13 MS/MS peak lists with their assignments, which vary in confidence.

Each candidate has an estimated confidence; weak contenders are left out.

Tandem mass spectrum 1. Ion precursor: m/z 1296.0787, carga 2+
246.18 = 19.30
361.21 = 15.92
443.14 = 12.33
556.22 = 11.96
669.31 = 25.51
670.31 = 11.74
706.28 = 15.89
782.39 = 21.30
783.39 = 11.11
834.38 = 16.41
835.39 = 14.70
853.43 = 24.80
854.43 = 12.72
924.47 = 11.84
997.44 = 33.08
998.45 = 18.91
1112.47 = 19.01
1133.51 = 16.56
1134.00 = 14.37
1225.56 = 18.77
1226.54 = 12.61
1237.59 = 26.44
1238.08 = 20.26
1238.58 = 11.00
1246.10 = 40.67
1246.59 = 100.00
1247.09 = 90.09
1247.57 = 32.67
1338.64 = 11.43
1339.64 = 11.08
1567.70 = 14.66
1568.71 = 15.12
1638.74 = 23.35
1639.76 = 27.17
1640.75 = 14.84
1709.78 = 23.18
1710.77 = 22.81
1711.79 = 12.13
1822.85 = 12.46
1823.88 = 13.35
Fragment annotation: -
Shortlist: no reliable match

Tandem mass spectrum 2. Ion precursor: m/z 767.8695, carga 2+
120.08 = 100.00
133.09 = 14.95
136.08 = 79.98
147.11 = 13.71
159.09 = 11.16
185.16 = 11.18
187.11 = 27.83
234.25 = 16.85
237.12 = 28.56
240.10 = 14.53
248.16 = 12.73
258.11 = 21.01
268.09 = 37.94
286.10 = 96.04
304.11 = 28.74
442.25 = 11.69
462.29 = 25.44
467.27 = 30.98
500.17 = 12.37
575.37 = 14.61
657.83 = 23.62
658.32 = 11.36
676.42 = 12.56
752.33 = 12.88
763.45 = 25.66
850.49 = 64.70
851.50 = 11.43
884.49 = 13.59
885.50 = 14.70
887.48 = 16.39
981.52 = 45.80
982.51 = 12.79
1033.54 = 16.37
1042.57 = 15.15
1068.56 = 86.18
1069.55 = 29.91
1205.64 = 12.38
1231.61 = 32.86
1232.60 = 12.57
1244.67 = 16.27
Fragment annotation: [(147.11, "y1"), (850.49, "y7"), (575.37, "y10++"), (885.50, "b8"), (1033.54, "y9-NH3"), (187.11, "b2-H2O"), (467.27, "b4-H2O"), (500.17, "b5-H3PO4"), (884.49, "b9-H3PO4"), (120.08, "a1"), (136.08, "Imm-Y"), (851.50, "y7 isotope")]
Shortlist:
  M[Oxidation]GT[Phospho]VLSLSPSYRK, 70%

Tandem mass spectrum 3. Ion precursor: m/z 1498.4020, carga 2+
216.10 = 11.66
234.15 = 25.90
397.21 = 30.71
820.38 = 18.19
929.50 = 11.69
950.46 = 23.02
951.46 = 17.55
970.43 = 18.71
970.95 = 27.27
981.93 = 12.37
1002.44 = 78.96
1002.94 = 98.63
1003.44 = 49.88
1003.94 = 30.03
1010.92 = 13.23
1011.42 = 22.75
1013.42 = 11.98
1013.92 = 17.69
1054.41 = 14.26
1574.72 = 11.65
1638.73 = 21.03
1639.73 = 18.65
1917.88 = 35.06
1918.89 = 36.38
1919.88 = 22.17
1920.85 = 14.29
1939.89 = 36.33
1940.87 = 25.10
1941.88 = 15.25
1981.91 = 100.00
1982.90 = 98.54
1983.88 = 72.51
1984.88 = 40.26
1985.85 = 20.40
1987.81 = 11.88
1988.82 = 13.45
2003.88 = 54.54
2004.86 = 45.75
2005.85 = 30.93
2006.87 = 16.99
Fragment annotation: -
Shortlist: unassigned

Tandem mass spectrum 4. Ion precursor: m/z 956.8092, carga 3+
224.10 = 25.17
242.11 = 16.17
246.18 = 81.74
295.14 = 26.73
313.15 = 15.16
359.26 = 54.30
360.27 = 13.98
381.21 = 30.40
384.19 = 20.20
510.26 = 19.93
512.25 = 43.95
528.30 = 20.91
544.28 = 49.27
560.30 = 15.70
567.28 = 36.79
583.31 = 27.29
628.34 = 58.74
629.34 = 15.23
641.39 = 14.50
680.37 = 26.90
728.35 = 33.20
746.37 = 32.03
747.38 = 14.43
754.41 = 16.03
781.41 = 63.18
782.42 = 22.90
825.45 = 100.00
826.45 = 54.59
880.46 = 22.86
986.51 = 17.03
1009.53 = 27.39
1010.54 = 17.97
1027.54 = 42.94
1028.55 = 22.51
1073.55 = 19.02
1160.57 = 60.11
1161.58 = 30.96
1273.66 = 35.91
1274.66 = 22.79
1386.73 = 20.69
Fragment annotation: -
Shortlist: none found

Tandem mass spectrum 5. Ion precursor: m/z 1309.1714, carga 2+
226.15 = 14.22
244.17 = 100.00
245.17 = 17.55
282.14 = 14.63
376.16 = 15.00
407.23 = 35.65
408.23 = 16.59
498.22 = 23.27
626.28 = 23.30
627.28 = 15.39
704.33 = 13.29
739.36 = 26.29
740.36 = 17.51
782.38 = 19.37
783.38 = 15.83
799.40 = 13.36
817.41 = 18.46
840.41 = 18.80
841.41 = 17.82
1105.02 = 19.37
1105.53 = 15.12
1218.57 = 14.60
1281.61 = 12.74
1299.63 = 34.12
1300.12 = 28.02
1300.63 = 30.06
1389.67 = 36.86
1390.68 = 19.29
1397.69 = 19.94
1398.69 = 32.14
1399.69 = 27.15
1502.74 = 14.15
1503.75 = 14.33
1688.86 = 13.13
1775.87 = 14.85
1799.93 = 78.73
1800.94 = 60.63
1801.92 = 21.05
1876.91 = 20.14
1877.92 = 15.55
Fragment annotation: -
Shortlist: not identified

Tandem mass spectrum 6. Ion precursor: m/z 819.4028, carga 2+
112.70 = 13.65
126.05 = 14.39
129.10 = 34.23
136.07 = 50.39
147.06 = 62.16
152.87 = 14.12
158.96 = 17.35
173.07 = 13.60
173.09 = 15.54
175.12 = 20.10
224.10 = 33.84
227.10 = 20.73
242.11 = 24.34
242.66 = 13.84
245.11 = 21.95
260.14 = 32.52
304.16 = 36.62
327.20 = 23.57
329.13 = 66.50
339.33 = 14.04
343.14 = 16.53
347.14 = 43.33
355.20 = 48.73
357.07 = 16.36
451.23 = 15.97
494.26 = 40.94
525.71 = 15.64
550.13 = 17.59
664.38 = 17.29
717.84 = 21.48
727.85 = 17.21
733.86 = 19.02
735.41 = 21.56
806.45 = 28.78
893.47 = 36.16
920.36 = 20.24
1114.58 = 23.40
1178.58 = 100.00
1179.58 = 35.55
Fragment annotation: -
Shortlist: none found

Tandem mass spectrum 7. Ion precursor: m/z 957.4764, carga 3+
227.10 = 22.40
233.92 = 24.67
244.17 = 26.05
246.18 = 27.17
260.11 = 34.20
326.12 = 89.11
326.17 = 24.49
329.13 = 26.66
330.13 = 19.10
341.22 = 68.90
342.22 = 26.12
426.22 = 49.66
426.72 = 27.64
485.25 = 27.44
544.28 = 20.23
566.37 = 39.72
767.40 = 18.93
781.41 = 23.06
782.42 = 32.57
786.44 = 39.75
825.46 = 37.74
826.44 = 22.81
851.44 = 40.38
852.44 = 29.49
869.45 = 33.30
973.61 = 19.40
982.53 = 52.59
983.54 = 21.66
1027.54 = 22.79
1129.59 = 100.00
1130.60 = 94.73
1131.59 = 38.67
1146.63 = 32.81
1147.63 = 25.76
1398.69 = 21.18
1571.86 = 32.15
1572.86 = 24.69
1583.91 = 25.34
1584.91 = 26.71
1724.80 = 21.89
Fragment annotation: -
Shortlist: no reliable match

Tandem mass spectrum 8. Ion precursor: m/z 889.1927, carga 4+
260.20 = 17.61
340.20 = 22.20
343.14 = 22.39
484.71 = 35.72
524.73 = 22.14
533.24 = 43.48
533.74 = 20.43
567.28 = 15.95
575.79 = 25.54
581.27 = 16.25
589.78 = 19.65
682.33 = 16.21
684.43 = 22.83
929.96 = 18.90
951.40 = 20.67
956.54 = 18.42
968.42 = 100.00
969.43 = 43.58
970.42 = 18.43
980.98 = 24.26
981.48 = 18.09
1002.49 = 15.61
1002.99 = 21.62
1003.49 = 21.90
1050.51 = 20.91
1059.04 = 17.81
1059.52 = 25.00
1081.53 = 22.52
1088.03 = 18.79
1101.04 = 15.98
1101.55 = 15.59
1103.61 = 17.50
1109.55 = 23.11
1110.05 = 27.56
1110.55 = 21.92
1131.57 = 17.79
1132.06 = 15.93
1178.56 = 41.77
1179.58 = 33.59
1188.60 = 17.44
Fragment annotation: -
Shortlist: none found

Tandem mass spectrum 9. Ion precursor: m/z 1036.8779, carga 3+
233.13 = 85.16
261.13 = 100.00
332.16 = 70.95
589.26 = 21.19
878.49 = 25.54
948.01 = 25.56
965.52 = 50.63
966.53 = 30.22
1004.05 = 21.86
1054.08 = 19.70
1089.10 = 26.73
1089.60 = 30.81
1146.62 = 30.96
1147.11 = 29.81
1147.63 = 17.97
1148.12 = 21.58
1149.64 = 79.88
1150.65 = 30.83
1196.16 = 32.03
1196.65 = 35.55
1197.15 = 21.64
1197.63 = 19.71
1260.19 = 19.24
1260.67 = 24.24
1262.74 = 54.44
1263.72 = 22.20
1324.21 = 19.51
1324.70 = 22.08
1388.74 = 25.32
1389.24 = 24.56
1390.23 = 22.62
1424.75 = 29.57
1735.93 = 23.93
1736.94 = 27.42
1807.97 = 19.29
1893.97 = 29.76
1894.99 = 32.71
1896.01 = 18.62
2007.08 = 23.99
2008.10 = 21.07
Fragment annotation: -
Shortlist: no peptide assigned

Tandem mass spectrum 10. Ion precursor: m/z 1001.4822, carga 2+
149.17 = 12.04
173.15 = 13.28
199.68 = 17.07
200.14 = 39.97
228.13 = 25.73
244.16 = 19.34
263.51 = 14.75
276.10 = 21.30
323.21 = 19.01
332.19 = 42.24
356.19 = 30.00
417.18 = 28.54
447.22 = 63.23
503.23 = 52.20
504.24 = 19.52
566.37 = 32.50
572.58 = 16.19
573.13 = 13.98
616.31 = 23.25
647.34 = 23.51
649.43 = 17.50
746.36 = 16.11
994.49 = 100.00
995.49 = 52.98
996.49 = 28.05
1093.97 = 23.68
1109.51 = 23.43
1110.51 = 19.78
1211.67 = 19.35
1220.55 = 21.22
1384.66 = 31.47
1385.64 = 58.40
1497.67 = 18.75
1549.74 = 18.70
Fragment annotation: -
Shortlist: not identified

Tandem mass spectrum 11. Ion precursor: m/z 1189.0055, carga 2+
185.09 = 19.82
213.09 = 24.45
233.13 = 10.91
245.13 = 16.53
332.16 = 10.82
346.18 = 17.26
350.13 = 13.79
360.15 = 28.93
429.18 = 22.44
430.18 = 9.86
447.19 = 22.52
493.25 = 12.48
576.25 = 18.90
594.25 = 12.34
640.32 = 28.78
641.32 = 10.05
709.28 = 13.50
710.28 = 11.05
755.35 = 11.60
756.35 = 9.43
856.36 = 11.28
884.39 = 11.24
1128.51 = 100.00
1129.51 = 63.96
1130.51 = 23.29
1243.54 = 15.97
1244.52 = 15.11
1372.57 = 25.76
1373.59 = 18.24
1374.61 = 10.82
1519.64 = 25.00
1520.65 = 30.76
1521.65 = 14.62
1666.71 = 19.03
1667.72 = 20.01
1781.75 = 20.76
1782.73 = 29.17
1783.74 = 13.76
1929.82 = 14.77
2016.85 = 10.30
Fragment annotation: -
Shortlist: unidentified

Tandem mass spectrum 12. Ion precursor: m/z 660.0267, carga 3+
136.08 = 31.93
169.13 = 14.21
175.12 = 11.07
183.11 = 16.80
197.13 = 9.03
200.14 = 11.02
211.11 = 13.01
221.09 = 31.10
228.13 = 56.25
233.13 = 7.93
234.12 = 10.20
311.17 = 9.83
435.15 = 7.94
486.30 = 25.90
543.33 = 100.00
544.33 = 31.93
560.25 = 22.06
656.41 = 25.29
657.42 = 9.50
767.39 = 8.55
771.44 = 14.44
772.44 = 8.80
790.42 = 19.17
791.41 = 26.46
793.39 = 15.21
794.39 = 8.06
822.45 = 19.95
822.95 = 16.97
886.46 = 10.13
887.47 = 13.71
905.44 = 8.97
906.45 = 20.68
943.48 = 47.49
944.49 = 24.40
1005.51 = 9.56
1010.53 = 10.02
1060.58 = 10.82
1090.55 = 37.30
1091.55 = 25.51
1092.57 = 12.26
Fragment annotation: -
Shortlist: unassigned

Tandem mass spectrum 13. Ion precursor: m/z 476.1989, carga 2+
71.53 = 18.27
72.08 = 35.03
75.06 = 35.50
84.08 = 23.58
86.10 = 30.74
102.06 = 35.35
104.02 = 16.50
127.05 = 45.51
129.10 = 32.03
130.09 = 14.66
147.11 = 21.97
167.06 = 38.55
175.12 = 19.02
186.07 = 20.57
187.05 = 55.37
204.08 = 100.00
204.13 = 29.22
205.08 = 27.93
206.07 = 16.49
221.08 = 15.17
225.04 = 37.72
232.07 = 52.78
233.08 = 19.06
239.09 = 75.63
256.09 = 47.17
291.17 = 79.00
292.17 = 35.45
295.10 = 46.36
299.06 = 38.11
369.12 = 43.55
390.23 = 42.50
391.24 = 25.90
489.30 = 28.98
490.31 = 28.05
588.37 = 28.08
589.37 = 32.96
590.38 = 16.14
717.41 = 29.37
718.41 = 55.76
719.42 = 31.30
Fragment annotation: -
Shortlist: unidentified

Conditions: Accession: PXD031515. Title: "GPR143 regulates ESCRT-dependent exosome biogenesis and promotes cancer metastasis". Sample species: Homo sapiens. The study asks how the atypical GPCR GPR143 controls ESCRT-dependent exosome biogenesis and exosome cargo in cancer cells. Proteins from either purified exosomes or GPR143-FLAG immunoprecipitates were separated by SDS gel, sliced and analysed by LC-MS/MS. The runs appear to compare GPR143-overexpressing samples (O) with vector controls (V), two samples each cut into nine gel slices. Tandem mass spectra were obtained on Q Exactive. Fragment masses are of low resolution, good to about 0.5 m/z.